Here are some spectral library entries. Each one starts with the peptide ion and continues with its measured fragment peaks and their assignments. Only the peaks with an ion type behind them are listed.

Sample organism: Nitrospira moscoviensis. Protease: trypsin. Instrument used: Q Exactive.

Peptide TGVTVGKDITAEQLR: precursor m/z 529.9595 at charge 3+
131.080 258 a2
158.091 141 y1-17
159.076 629 b2
175.118 999 y1
240.132 141 b3-18
258.144 317 b3
288.202 339 y2
301.150 135 GKD internal
341.182 191 b4-18
416.263 261 y3
537.301 128 y9(2+)
545.310 282 y4
557.308 116 y10-17(2+)
565.813 144 y10(2+)
616.340 555 y5
665.870 160 y12(2+)
717.387 700 y6
758.407 156 b8
830.475 366 y7
945.496 698 y8
1130.615 224 y10
Est. probability: 0.99

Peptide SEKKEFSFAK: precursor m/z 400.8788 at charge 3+
84.045 77 immonium E-18
84.081 866 immonium K-17
101.107 40 immonium K
102.055 54 immonium E
120.081 631 immonium F
129.102 999 y1-18
130.086 242 y1-17
147.112 262 y1
189.086 305 a2
201.122 47 y2-17
217.081 136 b2
218.149 188 y2
365.215 60 y3
452.250 179 y4
492.777 50 y8(2+)
599.315 108 y5
856.450 83 y7
Est. probability: 0.99

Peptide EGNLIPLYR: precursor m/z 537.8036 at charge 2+
84.045 82 immonium E-18
86.097 540 immonium L/I
87.056 128 immonium N
102.056 86 a1
112.087 25 immonium R-17
136.076 106 immonium Y
158.093 36 y1-17
159.077 20 a2
169.061 116 b2-18
172.072 49 GN internal
175.119 224 y1
183.149 73 IP-28 internal
187.072 42 b2
200.140 51 NL-28 internal
211.145 97 IP internal
228.135 49 NL internal
274.663 29 y4(2+)
283.104 559 b3-18
285.156 36 GNL internal
301.115 272 b3
321.155 75 y2-17
338.182 41 y2
374.209 29 PLY internal
386.205 79 a4
396.188 123 b4-18
414.199 70 b4
451.267 30 y3
531.294 97 y4-17
548.320 999 y4
661.404 183 y5
774.490 59 y6
Est. probability: 0.99